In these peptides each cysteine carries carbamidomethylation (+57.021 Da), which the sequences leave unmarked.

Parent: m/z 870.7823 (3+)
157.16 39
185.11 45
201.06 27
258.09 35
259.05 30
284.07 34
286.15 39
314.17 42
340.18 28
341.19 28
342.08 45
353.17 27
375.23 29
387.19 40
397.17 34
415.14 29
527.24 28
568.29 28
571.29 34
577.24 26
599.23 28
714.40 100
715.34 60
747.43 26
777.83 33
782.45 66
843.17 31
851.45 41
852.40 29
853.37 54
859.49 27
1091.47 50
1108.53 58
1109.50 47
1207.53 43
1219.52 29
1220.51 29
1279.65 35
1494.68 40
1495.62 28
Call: LAEEGVIFGSISEAVQEHPELVEK, probability 0.90
Modified residues: none
Molecular formula: C116H184N28O40
Calculated monoisotopic mass: 2609.3225 Da
Intensity explained: 52%
Backbone bonds with an ion: 10 of 23
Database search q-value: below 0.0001
Source protein: Iron-regulated ABC transporter membrane component SufB (Tery_4355, Q10WM7)
Residues: 141-164
Observed mass: 2609.325 Da
Assignments: 157.16 -> a(2); 185.11 -> b(2); 258.09 -> y(2)-H2O; 286.15 -> a(3); 314.17 -> b(3); 375.23 -> y(3); 415.14 -> a(4); 571.29 -> a(6); 599.23 -> b(6); 714.40 -> y(6); 715.34 -> y(6) isotope; 851.45 -> y(7); 852.40 -> y(7) isotope; 859.49 -> b(8); 1108.53 -> y(9); 1109.50 -> y(9) isotope; 1207.53 -> y(10); 1494.68 -> y(13); 1495.62 -> y(13) isotope

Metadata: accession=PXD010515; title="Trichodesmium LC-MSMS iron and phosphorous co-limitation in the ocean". Origin (species): Trichodesmium erythraeum IMS101. The sample: strain: IMS101. Protease for the digest: trypsin. Acquisition instrument: Orbitrap Fusion. Fragment masses are of low resolution, good to about 0.5 m/z.